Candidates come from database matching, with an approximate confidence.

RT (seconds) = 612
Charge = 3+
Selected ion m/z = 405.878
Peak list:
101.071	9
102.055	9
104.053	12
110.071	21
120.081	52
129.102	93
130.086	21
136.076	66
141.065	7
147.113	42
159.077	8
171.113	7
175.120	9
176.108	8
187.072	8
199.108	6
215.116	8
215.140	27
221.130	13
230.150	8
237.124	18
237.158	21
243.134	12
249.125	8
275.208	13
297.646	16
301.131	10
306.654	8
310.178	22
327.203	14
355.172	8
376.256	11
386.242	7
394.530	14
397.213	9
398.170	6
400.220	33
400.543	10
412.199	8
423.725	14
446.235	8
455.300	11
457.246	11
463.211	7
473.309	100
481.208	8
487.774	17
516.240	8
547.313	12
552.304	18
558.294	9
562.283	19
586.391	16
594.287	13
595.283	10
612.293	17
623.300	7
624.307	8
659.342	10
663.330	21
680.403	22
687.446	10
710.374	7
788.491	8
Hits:
1. KYHQTTFYK - near certain, 99%
Mods: none; Molecular formula: C58H82N14O15; Calculated mass: 1214.6084 Da; Explained intensity: 35%; Bonds covered: 6 of 8; Source protein: Deoxyribodipyrimidine photolyase-related protein (Celly_0725, F0RBU1); Position in protein: 143-151; Organism: Cellulophaga lytica
Fragment assignments: 101.07 [immonium Q], 110.07 [immonium H], 120.08 [immonium F], 129.10 [y1-H2O], 130.09 [y1-NH3], 136.08 [immonium Y], 147.11 [y1], 215.12 [b3^2], 310.18 [y2], 412.20 [b3-NH3], 457.25 [y3], 558.29 [y4], 659.34 [y5]

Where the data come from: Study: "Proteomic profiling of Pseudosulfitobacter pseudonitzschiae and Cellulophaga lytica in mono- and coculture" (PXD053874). Species in the dataset: Cellulophaga lytica and Pseudosulfitobacter pseudonitzschiae. The study examines how coculture on agar affects the proteomes of the marine bacteria Pseudosulfitobacter pseudonitzschiae SW and Cellulophaga lytica PlyA2, which interact through microbial hitchhiking. Monocultures of each strain and cocultures were grown on rich marine agar, with four biological replicate plates per condition, and analysed by label-free shotgun proteomics. Enzymatic digestion was performed using trypsin. Instrument: Orbitrap Exploris 480 (fragmentation by HCD).